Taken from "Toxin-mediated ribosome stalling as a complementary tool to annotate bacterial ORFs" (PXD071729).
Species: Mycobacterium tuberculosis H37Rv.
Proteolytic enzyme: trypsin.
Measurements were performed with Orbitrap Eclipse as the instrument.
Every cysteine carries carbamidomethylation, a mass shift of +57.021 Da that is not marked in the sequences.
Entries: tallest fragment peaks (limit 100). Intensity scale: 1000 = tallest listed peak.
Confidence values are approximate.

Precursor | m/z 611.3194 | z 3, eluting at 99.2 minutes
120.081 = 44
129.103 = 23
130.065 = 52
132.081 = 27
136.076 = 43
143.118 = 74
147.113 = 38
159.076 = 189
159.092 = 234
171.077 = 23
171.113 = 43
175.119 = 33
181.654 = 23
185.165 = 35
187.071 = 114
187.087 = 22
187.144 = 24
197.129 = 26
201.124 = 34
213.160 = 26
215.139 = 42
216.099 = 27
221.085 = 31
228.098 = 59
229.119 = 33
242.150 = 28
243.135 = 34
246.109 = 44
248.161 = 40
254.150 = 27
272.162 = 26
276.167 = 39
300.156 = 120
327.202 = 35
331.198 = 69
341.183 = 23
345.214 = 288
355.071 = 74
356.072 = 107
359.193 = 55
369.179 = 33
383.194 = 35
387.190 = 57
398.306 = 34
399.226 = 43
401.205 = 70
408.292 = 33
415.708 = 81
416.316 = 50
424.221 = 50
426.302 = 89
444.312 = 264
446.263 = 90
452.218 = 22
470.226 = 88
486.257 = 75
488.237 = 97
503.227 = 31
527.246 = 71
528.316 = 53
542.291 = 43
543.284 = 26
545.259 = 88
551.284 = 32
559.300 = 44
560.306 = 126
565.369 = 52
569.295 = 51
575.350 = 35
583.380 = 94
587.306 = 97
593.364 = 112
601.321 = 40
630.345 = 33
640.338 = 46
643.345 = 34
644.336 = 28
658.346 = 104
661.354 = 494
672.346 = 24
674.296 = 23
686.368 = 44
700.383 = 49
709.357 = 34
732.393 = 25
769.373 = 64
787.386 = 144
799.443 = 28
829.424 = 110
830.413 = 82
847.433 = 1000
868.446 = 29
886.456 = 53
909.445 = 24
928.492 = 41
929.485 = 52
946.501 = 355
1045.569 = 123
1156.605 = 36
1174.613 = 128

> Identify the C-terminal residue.
Lysine (K).

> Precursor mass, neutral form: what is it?
The expression (m/z − 1.00728) × 3 evaluates to 1830.936 Da.

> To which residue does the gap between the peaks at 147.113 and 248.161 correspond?
The spacing comes out at 101.048. That corresponds to threonine (T), residue mass 101.048.

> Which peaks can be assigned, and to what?
147.113 y(1) +K | 248.161 y(2) +T | 345.214 y(3) +P | 446.263 y(4) +T | 560.306 y(5) +N | 661.354 y(6) +T | 847.433 y(7) +W | 424.221 y(7)^2 | 946.501 y(8) +V | 1045.569 y(9) +V | 1174.613 y(10) +E | 187.071 b(2) +DA | 300.156 b(3) +I | 401.205 b(4) +T | 488.237 b(5) +S | 545.259 b(6) +G | 658.346 b(7) +I | 787.386 b(8) +E | 886.456 b(9) +V | 129.103 y(1)-H2O | 327.202 y(3)-H2O | 542.291 y(5)-H2O | 543.284 y(5)-NH3 | 643.345 y(6)-H2O | 829.424 y(7)-H2O | 830.413 y(7)-NH3 | 415.708 y(7)-NH3^2 | 928.492 y(8)-H2O | 1156.605 y(10)-H2O | 383.194 b(4)-H2O | 470.226 b(5)-H2O | 527.246 b(6)-H2O | 640.338 b(7)-H2O | 769.373 b(8)-H2O | 868.446 b(9)-H2O | 159.076 a(2) | 272.162 a(3) | 630.345 a(7) | 143.118 internal-GI-CO | 171.113 internal-GI | 187.144 internal-IT-CO | 197.129 internal-IT-H2O | 201.124 internal-EV-CO | 215.139 internal-IT | 216.099 internal-TN | 228.098 internal-TSG-H2O | 229.119 internal-EV | 243.135 internal-IE | 246.109 internal-TSG | 359.193 internal-ITSG | 387.190 internal-SGIE | 399.226 internal-GIEV | 503.227 internal-WTNT | 159.092 W immonium

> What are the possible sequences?
DAITSGIEVVWTNTPTK
Certainty: almost certain
Other possibilities: none

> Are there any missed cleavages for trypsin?
There are none.

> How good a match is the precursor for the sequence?
The calculated m/z equals 611.3194; accordingly, the error equals 0.0 ppm.

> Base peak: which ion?
Assignment for m/z 847.433: y(7), i.e. the last 7 residues (WTNTPTK), charge 1+.

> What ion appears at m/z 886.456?
At m/z 886.456: b(9), corresponding to the first 9 residues (DAITSGIEV), charge 1+.